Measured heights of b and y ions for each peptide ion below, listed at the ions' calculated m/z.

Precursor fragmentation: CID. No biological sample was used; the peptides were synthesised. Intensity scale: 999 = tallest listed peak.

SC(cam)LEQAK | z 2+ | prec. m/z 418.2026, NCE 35
147.113 25 y1+
218.150 36 y2+
238.129 1 y4++
248.070 388 b2+
294.671 1 y5++
346.208 61 y3+
361.154 86 b3+
374.687 79 y6++
475.251 281 y4+
490.197 42 b4+
588.335 999 y5+
618.255 22 b5+
689.292 34 b6+
748.366 8 y6+

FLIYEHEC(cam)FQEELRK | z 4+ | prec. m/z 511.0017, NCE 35
147.113 2 y1+
182.452 1 y4+++
208.653 7 y3++
225.466 1 y5+++
261.160 446 b2+
268.152 2 y6+++
273.174 25 y4++
303.214 2 y2+
317.175 2 y7+++
337.695 7 y5++
370.518 2 y8+++
374.244 37 b3+
401.725 7 y6++
402.208 10 b6++
413.533 5 y9+++
416.298 27 y3+
459.219 54 y10+++
466.729 9 b7++
475.259 16 y7++
502.233 90 y11+++
537.307 11 b4+
545.341 36 y4+
546.745 12 b8++
555.274 31 y8++
594.282 98 y13+++
619.795 77 y9++
620.279 77 b9++
631.977 999 y14+++
632.298 999 b14+++
666.350 143 b5+
674.383 41 y5+
684.308 13 b10++
688.325 131 y10++
748.829 24 b11++
752.846 159 y11++
802.442 7 y6+
803.409 5 b6+
813.351 3 b12++
834.378 179 y12++
869.893 1 b13++
949.510 1 y7+
1092.482 3 b8+
1109.541 1 y8+
1238.583 1 y9+
1239.550 1 b9+
1367.609 1 b10+

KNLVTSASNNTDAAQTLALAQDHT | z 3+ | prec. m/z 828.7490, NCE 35
243.145 6 b2+
257.124 27 y2+
286.127 13 y5++
322.192 4 b6++
342.669 7 y6++
356.229 9 b3+
372.151 77 y3+
378.188 2 y7++
401.227 12 b8++
434.730 7 y8++
455.298 105 b4+
458.248 15 b9++
485.254 36 y9++
500.210 333 y4+
515.270 28 b10++
549.283 51 y10++
556.345 81 b5+
565.794 48 b11++
571.247 999 y5+
584.801 24 y11++
620.320 13 y12++
623.307 58 b12++
643.377 35 b6+
658.826 141 b13++
677.833 67 y13++
684.331 695 y6+
694.344 217 b14++
714.414 145 b7+
728.357 40 y14++
755.368 995 y7+
758.374 171 b15++
785.379 63 y15++
801.446 315 b8+
868.452 416 y8+
900.958 603 b18++
915.489 42 b9+
921.435 31 y18++
969.500 338 y9+
1015.475 135 y20++
1029.532 35 b10+
1057.048 267 b21++
1065.009 10 y21++
1097.559 191 y10+
1121.551 16 y22++
1130.580 34 b11+
1168.596 80 y11+
1183.091 27 b23++
1239.633 29 y12+
1245.607 43 b12+
1316.644 62 b13+
1354.660 37 y13+
1387.681 76 b14+
1455.707 5 y14+
1515.740 16 b15+

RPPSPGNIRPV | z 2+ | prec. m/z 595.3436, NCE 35
215.139 92 y2+
254.161 18 b2+
268.153 4 b5++
299.687 1 y5++
328.198 3 y6++
351.214 5 b3+
353.685 12 b7++
371.240 11 y3+
376.724 30 y7++
410.227 57 b8++
420.240 17 y8++
438.246 50 b4+
468.767 24 y9++
484.324 32 y4+
488.278 999 b9++
517.293 417 y10++
535.299 6 b5+
536.804 83 b10++
598.367 2 y5+
655.389 8 y6+
706.363 87 b7+
752.441 67 y7+
819.447 108 b8+
839.473 36 y8+
936.526 78 y9+
975.548 14 b9+
1033.579 345 y10+
1072.601 2 b10+

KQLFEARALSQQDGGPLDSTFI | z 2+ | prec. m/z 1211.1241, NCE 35
370.245 6 b3+
380.218 1 y3+
467.250 3 y4+
517.313 10 b4+
582.277 11 y5+
646.356 51 b5+
695.361 8 y6+
717.393 27 b6+
758.399 76 b13++
786.910 11 b14++
792.414 108 y7+
815.421 28 b15++
849.435 37 y8+
863.947 26 b16++
873.494 97 b7+
888.450 45 y17++
906.457 215 y9+
920.489 214 b17++
944.531 74 b8+
952.971 8 y18++
978.003 999 b18++
1021.484 125 y10+
1021.519 125 b19++
1026.505 6 y19++
1057.615 422 b9+
1072.043 250 b20++
1144.647 115 b10+
1145.577 563 b21++
1147.077 115 y21++
1149.542 75 y11+
1272.706 221 b11+
1277.601 34 y12+
1364.633 107 y13+
1400.765 180 b12+
1477.717 22 y14+
1515.791 913 b13+
1548.754 19 y15+
1572.813 84 b14+
1629.834 156 b15+
1704.855 32 y16+
1726.887 2 b16+
1775.892 107 y17+
1839.971 24 b17+
1904.935 35 y18+
1954.998 19 b18+

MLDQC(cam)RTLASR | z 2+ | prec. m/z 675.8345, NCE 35
245.132 25 b2+
262.151 24 y2+
274.164 2 y5++
333.188 35 y3+
352.214 9 y6++
360.159 16 b3+
402.678 6 b6++
432.229 26 y7++
446.272 41 y4+
453.202 5 b7++
488.217 192 b4+
496.259 999 y8++
545.263 51 b9++
547.320 101 y5+
553.772 62 y9++
588.779 8 b10++
610.314 44 y10++
648.248 29 b5+
703.421 8 y6+
804.349 34 b6+
863.452 8 y7+
905.397 18 b7+
991.510 4 y8+
1018.481 40 b8+
1089.518 151 b9+
1106.537 3 y9+
1176.550 66 b10+
1219.621 2 y10+